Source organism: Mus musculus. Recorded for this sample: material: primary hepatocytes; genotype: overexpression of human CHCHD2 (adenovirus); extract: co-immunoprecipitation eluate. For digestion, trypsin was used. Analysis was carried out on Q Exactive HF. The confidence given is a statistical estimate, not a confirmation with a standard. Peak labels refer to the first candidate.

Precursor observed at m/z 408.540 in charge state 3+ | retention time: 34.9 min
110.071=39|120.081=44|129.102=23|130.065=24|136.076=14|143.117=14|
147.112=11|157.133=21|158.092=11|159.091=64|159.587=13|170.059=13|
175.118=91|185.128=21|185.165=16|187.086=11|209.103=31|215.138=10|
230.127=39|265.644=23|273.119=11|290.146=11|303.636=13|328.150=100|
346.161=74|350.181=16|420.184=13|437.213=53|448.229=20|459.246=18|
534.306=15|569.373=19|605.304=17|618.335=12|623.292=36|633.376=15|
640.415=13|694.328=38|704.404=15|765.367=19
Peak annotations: 110.071 is H immonium; 120.081 is F immonium; 158.092 is y1-NH3; 175.118 is y1; 230.127 is y3++; 265.644 is y4++; 459.246 is y3; 694.328 is b6; 765.367 is b7
Rank 1: HLDGDRAFHR [0.35]; or another sequence or form [0.65]